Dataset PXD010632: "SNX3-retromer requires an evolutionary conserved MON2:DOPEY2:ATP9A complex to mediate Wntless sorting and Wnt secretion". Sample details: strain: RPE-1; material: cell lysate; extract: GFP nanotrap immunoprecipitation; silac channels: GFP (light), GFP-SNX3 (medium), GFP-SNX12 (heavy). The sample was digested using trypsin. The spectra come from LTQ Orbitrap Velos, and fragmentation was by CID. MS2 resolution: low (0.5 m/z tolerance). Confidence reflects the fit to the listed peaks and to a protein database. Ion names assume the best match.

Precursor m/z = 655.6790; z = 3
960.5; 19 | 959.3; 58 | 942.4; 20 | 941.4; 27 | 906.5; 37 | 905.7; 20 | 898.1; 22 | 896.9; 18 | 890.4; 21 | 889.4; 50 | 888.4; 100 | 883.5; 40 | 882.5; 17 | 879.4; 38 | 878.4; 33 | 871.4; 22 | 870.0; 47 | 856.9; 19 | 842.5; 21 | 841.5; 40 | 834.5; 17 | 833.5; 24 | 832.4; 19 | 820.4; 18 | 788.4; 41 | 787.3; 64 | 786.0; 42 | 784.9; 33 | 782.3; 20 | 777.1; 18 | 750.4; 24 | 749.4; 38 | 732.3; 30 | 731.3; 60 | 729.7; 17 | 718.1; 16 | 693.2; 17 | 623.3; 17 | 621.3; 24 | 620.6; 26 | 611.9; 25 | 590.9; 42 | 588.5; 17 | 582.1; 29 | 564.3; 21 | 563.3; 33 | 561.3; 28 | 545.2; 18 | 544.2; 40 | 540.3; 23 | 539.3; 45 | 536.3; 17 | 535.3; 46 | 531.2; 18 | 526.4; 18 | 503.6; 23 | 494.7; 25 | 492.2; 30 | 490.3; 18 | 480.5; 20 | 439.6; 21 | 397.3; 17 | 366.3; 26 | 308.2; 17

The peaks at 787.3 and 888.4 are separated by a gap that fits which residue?
The spacing comes out at 101.1. That corresponds to threonine (T), residue mass 101.0.

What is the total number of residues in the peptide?
18 residues.

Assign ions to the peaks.
m/z 888.4: y7+
m/z 787.3: y6+
m/z 731.3: b8-H2O+
m/z 959.3: y8+
m/z 889.4: y7+ isotope
m/z 539.3: b11++
m/z 788.4: y6+ isotope
m/z 841.5: b16++
m/z 544.2: y4+
m/z 749.4: b8+
m/z 879.4: y16++
m/z 878.4: b9+
m/z 784.9: b15++
m/z 563.3: b6+
m/z 732.3: b8-H2O+ isotope
m/z 492.2: b5+
m/z 941.4: y8-H2O+
m/z 503.6: b10++
m/z 439.6: b9++
m/z 832.4: b16-H2O++
m/z 960.5: y8+ isotope
m/z 397.3: y3+

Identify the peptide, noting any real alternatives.
AHVLAASVEQATENFLEK[Label:13C(6)15N(2)] (near certain, 99%)